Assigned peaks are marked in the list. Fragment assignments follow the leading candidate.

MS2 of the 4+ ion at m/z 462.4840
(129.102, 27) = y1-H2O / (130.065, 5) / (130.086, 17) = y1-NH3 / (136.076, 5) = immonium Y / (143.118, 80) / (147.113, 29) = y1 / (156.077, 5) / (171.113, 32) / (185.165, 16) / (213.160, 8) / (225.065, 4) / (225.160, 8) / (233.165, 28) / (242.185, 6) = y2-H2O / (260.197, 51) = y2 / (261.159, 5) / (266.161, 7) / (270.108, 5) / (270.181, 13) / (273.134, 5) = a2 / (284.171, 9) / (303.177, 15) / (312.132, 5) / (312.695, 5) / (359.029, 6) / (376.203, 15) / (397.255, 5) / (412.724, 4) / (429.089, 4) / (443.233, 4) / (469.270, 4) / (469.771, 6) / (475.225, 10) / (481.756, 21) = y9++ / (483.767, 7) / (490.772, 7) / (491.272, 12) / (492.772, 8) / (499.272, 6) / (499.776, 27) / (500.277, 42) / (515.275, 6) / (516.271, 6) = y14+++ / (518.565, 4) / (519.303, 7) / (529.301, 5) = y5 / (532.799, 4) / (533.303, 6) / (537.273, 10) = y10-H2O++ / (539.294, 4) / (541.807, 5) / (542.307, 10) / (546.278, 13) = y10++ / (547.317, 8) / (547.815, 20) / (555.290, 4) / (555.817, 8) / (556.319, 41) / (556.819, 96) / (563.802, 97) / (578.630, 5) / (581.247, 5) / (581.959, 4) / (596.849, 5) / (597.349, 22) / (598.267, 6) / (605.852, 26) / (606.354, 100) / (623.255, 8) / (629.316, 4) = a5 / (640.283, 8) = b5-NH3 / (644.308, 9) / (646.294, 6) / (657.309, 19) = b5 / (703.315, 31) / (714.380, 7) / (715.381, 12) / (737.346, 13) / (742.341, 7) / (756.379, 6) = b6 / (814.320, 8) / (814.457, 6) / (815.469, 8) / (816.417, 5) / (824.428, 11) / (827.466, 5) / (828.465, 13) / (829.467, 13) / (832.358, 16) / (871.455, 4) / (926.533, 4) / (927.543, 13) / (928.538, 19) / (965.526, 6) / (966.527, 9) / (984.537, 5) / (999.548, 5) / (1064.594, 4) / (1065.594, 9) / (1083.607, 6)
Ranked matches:
* NWRAEVEGGYRPGDLK [0.90]
Molecular formula: C81H123N25O25
Monoisotopic mass: 1845.9122 Da
Backbone bonds with an ion: 7 of 15
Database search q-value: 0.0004
Taxon: Caulobacter vibrioides
Measured neutral mass: 1845.907 Da

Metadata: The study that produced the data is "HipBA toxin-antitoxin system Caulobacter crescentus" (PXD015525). The biological material was derived from Caulobacter vibrioides NA1000. The study examines three hipBA toxin-antitoxin modules in Caulobacter crescentus and their role in antibiotic persistence and phosphorylation of aminoacyl-tRNA synthetases. These runs are an initial phosphoproteome of unstressed wild-type NA1000 in exponential growth, analysed as strong cation exchange fractions enriched for phosphopeptides. Experimental condition: strain: NA1000; material: cells; genotype: wild type; time: exponential phase; medium: PYE; extract: SCX fraction, IMAC phosphopeptide enrichment. Protein cleavage by trypsin. Spectra were acquired by HCD fragmentation; the instrument was Q Exactive.